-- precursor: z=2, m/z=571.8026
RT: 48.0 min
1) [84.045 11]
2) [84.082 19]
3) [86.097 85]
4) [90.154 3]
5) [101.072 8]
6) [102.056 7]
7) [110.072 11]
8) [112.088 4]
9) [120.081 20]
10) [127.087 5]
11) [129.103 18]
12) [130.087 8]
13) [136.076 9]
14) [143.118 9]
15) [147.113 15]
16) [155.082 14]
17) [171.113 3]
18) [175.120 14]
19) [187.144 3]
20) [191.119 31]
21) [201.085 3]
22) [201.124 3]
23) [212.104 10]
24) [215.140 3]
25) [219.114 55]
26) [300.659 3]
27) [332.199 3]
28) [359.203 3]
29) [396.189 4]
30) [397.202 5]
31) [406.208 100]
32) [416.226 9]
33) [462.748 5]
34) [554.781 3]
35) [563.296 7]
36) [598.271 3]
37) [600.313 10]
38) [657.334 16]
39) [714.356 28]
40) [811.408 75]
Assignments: 175.120 is y1; 416.226 is y4; 600.313 is y6; 300.659 is y6++; 657.334 is y7; 714.356 is y8; 811.408 is y9; 406.208 is y9++; 462.748 is y10++; 219.114 is b2; 332.199 is b3; 397.202 is y9-H2O++; 191.119 is a2; 127.087 is internal-PG-CO; 155.082 is internal-PG; 212.104 is internal-PGG; 396.189 is internal-PGGPS; 86.097 is immonium L/I; 112.088 is immonium R-NH3; 120.081 is immonium F
ID: AFIPGGPSPGSR
How sure: very strong
Chemical formula: C51H79N15O15
Calculated monoisotopic mass: 1141.5880 Da
Mass error: +2.3 ppm
Intensity explained: 77%
Cleavages seen: 7 of 11
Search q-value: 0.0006
From protein: Putative phospholipase B-like 2 (PLBD2, Q8NHP8)
Taxon: Homo sapiens
Precursor neutral mass: 1141.591 Da
Order not fixed by the main ion series: A1-F2, P7-S8, P9-S11

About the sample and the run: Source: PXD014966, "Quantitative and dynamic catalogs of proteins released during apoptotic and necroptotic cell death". Taxonomy: Homo sapiens. Recorded for this sample: time: 7 h; method: label-free. Enzymatic digestion was performed using trypsin. Fragmentation: HCD.